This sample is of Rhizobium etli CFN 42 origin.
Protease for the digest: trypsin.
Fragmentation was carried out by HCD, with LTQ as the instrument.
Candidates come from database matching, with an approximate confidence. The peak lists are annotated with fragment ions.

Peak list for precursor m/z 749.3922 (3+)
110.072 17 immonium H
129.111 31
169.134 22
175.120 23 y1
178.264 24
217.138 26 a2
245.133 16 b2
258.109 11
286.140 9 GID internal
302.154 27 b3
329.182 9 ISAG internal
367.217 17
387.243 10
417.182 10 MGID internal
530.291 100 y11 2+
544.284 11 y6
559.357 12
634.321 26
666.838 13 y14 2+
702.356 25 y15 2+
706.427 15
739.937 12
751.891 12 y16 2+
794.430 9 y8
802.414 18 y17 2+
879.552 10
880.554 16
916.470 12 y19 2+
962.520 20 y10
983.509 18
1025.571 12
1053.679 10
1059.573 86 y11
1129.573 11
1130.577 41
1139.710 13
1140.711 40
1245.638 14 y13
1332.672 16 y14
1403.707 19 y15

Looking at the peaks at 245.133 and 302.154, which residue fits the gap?
A residue mass of 57.021, that of glycine (G), matches the observed gap of 57.021.

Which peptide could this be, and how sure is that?
* LMGIDITVASGEPPAHISAGGPR	confident, 99%

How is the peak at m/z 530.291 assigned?
m/z 530.291 is y11 2+: the last 11 residues (PPAHISAGGPR), charge 2+.